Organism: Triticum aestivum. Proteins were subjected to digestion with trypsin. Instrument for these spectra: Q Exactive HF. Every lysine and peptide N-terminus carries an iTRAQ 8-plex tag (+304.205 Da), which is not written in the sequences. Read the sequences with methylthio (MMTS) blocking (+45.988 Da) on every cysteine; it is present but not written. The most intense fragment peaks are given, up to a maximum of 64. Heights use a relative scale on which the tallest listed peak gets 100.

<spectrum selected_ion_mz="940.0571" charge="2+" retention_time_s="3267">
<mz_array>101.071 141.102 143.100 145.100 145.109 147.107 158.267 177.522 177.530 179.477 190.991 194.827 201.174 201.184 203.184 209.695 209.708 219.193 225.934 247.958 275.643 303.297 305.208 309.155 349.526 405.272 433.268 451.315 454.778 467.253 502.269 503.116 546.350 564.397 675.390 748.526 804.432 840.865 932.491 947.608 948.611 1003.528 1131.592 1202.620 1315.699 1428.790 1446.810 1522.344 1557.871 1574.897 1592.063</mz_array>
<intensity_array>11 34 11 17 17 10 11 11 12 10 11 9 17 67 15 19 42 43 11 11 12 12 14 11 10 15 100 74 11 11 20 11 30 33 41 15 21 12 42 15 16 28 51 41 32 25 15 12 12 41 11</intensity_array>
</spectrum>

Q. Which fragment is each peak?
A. {"y1 +K": 451.315, "y2 +L": 564.397, "y6": 947.608, "b1 +Q": 433.268, "b2 +L": 546.350, "b3 +E": 675.390, "b4 +E": 804.432, "b5 +Q": 932.491, "b6 +A": 1003.528, "b7 +Q": 1131.592, "b8 +A": 1202.620, "b9 +I": 1315.699, "b10 +L": 1428.790, "a1": 405.272, "Q immonium": 101.071, "intact tag": 305.208, "y6+i": 948.611}

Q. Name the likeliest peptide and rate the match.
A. QLEEQAQAILK, probability 99%